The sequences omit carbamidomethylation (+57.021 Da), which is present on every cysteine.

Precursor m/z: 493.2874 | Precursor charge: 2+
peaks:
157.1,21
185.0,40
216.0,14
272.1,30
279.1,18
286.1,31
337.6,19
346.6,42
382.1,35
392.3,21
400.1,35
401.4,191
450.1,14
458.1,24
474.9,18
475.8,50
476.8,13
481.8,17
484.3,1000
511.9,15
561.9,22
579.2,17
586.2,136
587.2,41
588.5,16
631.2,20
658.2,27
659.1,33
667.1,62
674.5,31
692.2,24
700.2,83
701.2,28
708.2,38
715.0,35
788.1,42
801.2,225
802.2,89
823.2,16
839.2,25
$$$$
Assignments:
y5 586.2
y6 700.2
y7 801.2
y7++ 401.4
b2 185.0
b3 286.1
b4 400.1
b8 839.2
b4-H2O 382.1
a2 157.1
precursor-H2O++ 484.3
y5 isotope 587.2
y6 isotope 701.2
y7 isotope 802.2
Match: ALTNPTLQK, secure
Chemical formula: C43H76N12O14
Precursor error: -0.2 ppm
Intensity explained: 74%
Backbone bonds with an ion: 4 of 8
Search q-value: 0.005
Source protein: GDSL esterase/lipase (KP509_35G066200, A0A8T2QHL0)
Residues: 313-321
Species: Ceratopteris richardii
Termini: one end was not made by the enzyme
Residues whose order the peaks leave open: A1-L2, P5-Q8

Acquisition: Sample origin: Ceratopteris richardii. Conditions of this sample: run type: fraction series; material: frond extract; extract: native extract, size exclusion chromatography. Enzyme: trypsin. Mass spectrometer: Orbitrap Fusion. The fragment scans are low resolution (about ±0.5 m/z).